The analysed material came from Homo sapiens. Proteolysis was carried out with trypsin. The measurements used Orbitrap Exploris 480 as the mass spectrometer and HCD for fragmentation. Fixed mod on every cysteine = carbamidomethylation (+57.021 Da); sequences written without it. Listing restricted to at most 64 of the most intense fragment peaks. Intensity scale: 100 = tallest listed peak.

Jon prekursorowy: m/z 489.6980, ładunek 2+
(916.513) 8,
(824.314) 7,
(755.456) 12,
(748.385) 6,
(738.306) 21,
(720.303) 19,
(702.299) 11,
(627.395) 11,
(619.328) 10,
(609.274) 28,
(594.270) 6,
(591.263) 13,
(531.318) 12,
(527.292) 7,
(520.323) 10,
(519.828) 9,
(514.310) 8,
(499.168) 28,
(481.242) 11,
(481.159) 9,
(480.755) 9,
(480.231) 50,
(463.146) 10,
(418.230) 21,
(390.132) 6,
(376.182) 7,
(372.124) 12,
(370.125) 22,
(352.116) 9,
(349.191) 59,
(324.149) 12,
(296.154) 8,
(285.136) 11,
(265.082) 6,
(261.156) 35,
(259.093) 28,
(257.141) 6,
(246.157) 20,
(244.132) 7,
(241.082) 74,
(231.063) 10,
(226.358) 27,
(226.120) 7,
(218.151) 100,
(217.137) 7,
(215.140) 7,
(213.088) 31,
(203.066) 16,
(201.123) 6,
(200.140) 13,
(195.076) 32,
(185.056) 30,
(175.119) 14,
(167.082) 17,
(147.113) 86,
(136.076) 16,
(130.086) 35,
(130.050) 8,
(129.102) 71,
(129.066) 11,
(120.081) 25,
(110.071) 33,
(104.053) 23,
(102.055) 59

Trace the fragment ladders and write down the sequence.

The 2+ precursor at m/z 489.6980 corresponds to a neutral mass of 977.381 Da.

From the C-terminus, the y series, with water plus one proton (19.018) as its origin:
y1 147.113: +128.095 = K
y2 218.151: +71.038 = A
y3 349.191: +131.040 = M
y4 480.231: +131.040 = M
y5 609.274: +129.043 = E
Beyond the last y ion, up to the whole peptide (MH+): 369.11 = a gap that this step does not resolve

Start at 1.007 (a proton) and follow the b series from the N-terminus:
b ion 241.082: +240.075 = a gap that this step does not resolve
b ion 370.125: +129.043 = E
b ion 499.168: +129.043 = E

So far the sequence reads [240.075]EEMMAK, with masses in place of the unread parts.

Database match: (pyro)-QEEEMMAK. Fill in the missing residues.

The gap of 240.075 is (pyro)-QE, calculated 240.075.
Whole peptide: calculated 977.383 Da, measured 977.381.

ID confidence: almost certain
Ion assignments:
102.055	imm(E)
104.053	imm(M)
129.102	y1-18
130.086	y1-17
147.113	y1
200.140	y2-18
201.123	y2-17
213.088	a2
218.151	y2
241.082	b2
259.093	int. EE
349.191	y3
352.116	b3-18
370.125	b3
372.124	int. EEM-18
390.132	int. EEM
480.231	y4
481.159	b4-18
499.168	b4
591.263	y5-18
609.274	y5
720.303	y6-18